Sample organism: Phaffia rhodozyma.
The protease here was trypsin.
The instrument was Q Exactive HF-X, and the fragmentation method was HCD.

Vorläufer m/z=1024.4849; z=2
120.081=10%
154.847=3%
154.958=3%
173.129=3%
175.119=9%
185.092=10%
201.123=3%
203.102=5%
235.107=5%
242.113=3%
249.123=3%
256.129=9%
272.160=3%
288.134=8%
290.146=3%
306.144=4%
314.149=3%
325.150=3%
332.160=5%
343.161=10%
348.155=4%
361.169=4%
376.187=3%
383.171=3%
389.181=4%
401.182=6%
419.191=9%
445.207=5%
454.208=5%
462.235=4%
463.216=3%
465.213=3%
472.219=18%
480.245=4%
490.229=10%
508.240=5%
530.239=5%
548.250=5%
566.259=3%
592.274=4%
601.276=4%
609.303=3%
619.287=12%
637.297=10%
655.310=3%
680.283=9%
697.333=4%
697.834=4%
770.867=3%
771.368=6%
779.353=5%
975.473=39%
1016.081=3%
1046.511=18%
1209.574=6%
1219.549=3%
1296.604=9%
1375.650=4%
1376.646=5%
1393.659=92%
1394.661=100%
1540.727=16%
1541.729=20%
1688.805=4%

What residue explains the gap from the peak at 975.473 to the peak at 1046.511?
Spacing 71.038 -> alanine (A), residue mass 71.037.

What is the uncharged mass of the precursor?
2046.955 Da [(m/z − 1.00728) × 2].

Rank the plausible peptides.
  TTASFFPSYAPVVSSSEDR: 0.99

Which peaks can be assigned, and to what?
F immonium = 120.08; y1 = 175.12; b2-H2O = 185.09; b2 = 203.10; int. SF = 235.11; b3-H2O = 256.13; int. ASF-H2O = 288.13; y2 = 290.15; int. ASF = 306.14; int. FPS-H2O = 314.15; int. FPS = 332.16; b4-H2O = 343.16; int. PSY = 348.16; b4 = 361.17; y3-H2O = 401.18; y3 = 419.19; a5 = 480.25; b5-H2O = 490.23; b5 = 508.24; b6-H2O = 637.30; b6 = 655.31; y6 = 680.28; y13++ = 697.33; y13++ M+1 = 697.83; y14++ = 770.87; y14++ M+1 = 771.37; y7 = 779.35; y9 = 975.47; y10 = 1046.51; y11 = 1209.57; y12 = 1296.60; y13-H2O = 1375.65; y13-H2O M+1 = 1376.65; y13 = 1393.66; y13 M+1 = 1394.66; y14 = 1540.73; y14 M+1 = 1541.73

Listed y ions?
y1, y2, y3, y6, y7, y9, y10, y11, y12, y13 and y14.

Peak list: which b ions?
b2, b4, b5 and b6.

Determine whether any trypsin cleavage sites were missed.
Zero missed sites.